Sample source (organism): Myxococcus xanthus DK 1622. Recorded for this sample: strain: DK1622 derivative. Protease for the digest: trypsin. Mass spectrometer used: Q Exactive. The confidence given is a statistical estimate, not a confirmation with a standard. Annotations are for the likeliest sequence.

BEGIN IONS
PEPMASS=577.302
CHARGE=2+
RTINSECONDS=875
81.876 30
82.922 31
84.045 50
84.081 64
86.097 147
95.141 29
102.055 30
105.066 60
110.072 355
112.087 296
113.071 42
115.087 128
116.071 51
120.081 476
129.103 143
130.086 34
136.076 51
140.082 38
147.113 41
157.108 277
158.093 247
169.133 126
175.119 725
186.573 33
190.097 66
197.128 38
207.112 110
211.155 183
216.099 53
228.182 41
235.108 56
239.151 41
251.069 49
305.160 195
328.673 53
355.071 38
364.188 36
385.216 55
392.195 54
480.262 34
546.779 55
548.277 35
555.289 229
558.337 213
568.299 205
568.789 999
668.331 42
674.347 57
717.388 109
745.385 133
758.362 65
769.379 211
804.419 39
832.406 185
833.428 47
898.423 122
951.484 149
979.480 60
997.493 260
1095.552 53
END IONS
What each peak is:
y1 175.119
y4 480.262
y6 668.331
y7 769.379
y8 898.423
y9 997.493
b3 385.216
b6 674.347
b7 745.385
b8 832.406
b9 979.480
y1-18 157.108
y1-17 158.093
y2-17 305.160
y3-17 392.195
b2-17 239.151
b5-18 555.289
b6-18^2+ 328.673
b7-18^2+ 364.188
a2 228.182
a7 717.388
a8 804.419
a9 951.484
parent-18^2+ 568.299
parent-17^2+ 568.789
internal SF-28 207.112
internal SF 235.108
imm(E-18) 84.045
imm(E) 102.055
imm(R-17) 112.087
imm(F) 120.081
Best match: RVETSTASFR
Estimated confidence: 99%
Modifications: none
Molecular formula: C48H80N16O17
Monoisotopic mass: 1152.5887 Da
Bonds covered: 8 of 9
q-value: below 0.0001
Neutral mass: 1152.589 Da
Residues whose order the peaks leave open: S5-T6